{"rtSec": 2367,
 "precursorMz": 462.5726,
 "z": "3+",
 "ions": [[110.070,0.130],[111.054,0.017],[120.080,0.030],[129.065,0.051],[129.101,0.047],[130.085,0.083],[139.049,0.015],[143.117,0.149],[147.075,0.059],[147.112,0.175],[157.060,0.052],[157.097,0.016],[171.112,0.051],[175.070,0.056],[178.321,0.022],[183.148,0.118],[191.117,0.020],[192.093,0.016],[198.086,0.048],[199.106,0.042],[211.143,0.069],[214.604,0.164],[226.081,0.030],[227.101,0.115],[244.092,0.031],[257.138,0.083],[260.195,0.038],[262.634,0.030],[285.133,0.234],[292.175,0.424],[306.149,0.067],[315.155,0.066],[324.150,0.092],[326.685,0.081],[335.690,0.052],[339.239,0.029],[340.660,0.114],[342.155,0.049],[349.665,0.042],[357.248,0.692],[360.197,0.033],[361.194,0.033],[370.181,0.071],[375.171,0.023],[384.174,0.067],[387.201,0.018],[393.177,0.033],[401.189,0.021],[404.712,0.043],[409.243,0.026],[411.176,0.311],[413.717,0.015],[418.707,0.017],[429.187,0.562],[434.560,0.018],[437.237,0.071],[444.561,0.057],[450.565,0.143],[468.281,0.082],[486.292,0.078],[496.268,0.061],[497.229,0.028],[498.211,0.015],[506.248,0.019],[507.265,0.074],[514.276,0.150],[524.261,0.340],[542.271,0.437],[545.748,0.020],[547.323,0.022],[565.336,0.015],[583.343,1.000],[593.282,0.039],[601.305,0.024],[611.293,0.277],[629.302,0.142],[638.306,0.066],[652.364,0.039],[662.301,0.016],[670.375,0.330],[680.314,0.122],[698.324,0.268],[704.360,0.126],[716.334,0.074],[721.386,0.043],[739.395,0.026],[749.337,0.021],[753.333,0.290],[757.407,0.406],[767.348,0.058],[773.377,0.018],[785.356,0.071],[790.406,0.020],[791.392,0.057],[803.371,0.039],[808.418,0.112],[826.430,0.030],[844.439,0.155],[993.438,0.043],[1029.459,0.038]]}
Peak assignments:
- 147.11: y1+
- 260.20: y2+
- 357.25: y3+
- 486.29: y4+
- 583.34: y5+
- 292.18: y5++
- 670.38: y6+
- 335.69: y6++
- 757.41: y7+
- 844.44: y8+
- 285.13: b2+
- 342.16: b3+
- 429.19: b4+
- 542.27: b5+
- 629.30: b6+
- 315.16: b6++
- 716.33: b7+
- 803.37: b8+
- 1029.46: b10+
- 129.10: y1-H2O+
- 130.09: y1-NH3+
- 339.24: y3-H2O+
- 468.28: y4-H2O+
- 565.34: y5-H2O+
- 652.36: y6-H2O+
- 326.69: y6-H2O++
- 739.40: y7-H2O+
- 826.43: y8-H2O+
- 413.72: y8-H2O++
- 411.18: b4-H2O+
- 524.26: b5-H2O+
- 262.63: b5-H2O++
- 611.29: b6-H2O+
- 306.15: b6-H2O++
- 698.32: b7-H2O+
- 349.67: b7-H2O++
- 785.36: b8-H2O+
- 393.18: b8-H2O++
- 257.14: a2+
- 401.19: a4+
- 514.28: a5+
- 601.31: a6+
- 147.08: internal-SS-CO
- 157.06: internal-SS-H2O
- 175.07: internal-SS
- 183.15: internal-PI-CO
- 199.11: internal-PE-CO
- 211.14: internal-PI
- 227.10: internal-PE
- 437.24: internal-PEPI
- 110.07: Imm-H
- 120.08: Imm-F
Leading candidate: HFGSLSSSPEPIK (0.99)
Mods: none | Theoretical neutral mass: 1384.6987 Da | Error: -2.0 ppm | Matched intensity: 75% | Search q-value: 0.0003 | Source protein: mitochondrial processing peptidase (FGENESH: predicted gene_11.13, A0A0K3CR23) | Precursor neutral mass: 1384.696 Da
Likely co-fragmented peptide: AVDMFANR [z=2] - b2+ 171.11, y3+ 360.20, y4+ 507.27, y5+ 638.31, y6+ 753.33

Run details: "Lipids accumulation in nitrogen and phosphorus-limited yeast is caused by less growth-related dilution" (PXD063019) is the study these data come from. Organisms in this study: Yarrowia lipolytica and Rhodotorula toruloides. Enzyme: trypsin. Ion dissociation was performed by HCD.